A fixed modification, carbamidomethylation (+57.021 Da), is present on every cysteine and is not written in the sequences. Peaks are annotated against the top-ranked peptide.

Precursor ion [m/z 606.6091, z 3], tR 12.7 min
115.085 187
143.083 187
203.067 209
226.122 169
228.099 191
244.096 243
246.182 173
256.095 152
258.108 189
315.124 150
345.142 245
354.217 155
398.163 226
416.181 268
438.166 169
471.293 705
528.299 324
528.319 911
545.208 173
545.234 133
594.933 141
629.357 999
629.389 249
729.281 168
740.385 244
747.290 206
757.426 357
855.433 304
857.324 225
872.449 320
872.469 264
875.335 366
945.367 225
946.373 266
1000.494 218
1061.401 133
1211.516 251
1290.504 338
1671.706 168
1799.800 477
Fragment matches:
* 629.36 = y6
* 528.32 = y5
* 471.29 = y4
* 875.34 = b10
* 757.43 = y7
* 1290.50 = b14
* 872.45 = y8
* 855.43 = y8-NH3
* 416.18 = b5
* 946.37 = b11
* 345.14 = b4
* 740.39 = y7-NH3
* 244.10 = int DQ
* 398.16 = b5-H2O
* 857.32 = b10-H2O
* 1000.49 = y10
* 203.07 = int DS
* 747.29 = b8
* 258.11 = b3
* 115.09 = a2
* 143.08 = b2
* 246.18 = y2
* 545.21 = b6
* 226.12 = int PQ
* 729.28 = b8-H2O
* 1671.71 = b18
* 1061.40 = b12
Putative peptide: AADSAESDAGADQTGPQVK (confident)
Modifications: none | Elemental formula: C72H116N22O33 | Calculated mass: 1816.8075 Da | Mass error: -1.1 ppm | Intensity explained: 74% | Backbone bonds with an ion: 15 of 18 | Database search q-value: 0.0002

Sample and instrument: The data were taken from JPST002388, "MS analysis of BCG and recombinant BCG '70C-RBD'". The study checks expression of a recombinant fusion protein (MPB70 C-terminal region with the SARS-CoV-2 spike receptor-binding domain) in Mycobacterium bovis BCG. Culture filtrate and cell lysate of parental BCG and recombinant BCG 70C-RBD were separated by SDS-PAGE, and bands near 40 and 60 kDa were analysed by LC-MS/MS. Experimental condition: organism: Mycobacterium bovis BCG; medium: Sauton medium; extract: SDS-PAGE gel band, in-gel trypsin digest. The peptides come from proteins digested with trypsin. Data were collected on TripleTOF 5600.